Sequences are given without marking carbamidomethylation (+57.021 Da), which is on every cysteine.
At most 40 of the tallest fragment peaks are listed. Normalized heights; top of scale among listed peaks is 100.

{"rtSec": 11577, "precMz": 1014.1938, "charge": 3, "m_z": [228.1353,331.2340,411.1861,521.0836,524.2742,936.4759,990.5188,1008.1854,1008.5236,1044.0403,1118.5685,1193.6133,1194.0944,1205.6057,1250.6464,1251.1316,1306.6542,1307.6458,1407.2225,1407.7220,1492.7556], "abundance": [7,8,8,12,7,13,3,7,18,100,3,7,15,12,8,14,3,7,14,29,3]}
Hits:
1) QVAELINADPREIVWTSGATESDNLALK (tentative, 45%)
2) QVAELINADPREIVWTSGATESDNLAIK (tentative, 45%)
These differ only by I and L, which have the same mass.
Peak labels, assuming the first: 228.1353 [b2]; 331.2340 [y3]; 411.1861 [b4-NH3]; 524.2742 [b5-NH3]; 936.4759 [b9-H2O]; 990.5188 [y9]; 1008.1854 [precursor-H2O(3+)]; 1008.5236 [precursor-NH3(3+)]; 1044.0403 [y19(2+)]; 1118.5685 [y11]; 1194.0944 [y22(2+)]; 1205.6057 [y12]; 1250.6464 [y23(2+)]; 1306.6542 [y13]; 1407.2225 [y26(2+)]; 1407.7220 [y26(2+)+i]; 1492.7556 [y14]

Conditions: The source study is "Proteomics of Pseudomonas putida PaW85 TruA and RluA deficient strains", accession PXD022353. The sample was prepared from Pseudomonas putida KT2440. Sample details: strain: PaW85 (KT2440 isogenic); material: whole cells; genotype: wild type; medium: M9 glucose + casamino acids; time: mid-log phase. Proteins were cut into peptides with trypsin. The data come from LTQ Orbitrap XL.